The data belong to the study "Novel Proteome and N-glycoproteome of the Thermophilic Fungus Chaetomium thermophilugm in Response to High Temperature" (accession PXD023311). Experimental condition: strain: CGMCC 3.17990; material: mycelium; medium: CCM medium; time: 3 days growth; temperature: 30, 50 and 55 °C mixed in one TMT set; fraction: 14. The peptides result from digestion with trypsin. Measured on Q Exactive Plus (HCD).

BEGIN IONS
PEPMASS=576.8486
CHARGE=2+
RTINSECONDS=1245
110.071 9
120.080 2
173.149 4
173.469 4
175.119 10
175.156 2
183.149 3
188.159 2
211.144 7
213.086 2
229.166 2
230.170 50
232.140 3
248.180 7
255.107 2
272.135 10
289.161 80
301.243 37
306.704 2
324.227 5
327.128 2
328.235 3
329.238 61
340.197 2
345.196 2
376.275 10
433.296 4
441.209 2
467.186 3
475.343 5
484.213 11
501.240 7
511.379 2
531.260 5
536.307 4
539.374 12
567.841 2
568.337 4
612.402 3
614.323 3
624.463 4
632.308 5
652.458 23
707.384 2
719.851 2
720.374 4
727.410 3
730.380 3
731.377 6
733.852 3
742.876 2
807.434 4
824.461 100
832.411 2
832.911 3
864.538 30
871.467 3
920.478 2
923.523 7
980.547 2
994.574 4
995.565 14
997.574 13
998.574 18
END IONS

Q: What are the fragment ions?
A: 175.119 (y(1)+ +R); 289.161 (y(2)+ +N); 501.240 (y(4)+ +PD); 614.323 (y(5)+ +L); 727.410 (y(6)+ +L); 824.461 (y(7)+ +P); 329.238 (b(1)+ +[TMT6plex]-V); 539.374 (b(3)+ +PL); 652.458 (b(4)+ +L); 864.538 (b(6)+ +PD); 272.135 (y(2)-NH3+); 484.213 (y(4)-NH3+); 807.434 (y(7)-NH3+); 301.243 (a(1)+); 511.379 (a(3)+); 624.463 (a(4)+); 567.841 (precursor-H2O++); 568.337 (precursor-NH3++); 183.149 (internal PL-CO); 211.144 (internal PL); 213.086 (internal PD); 324.227 (internal PLL); 327.128 (internal PDN); 536.307 (internal PLLPD); 230.170 (cleaved tag)

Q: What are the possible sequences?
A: [TMT6plex]-VPLLPDNR
Match confidence: 99%
Could also be: none close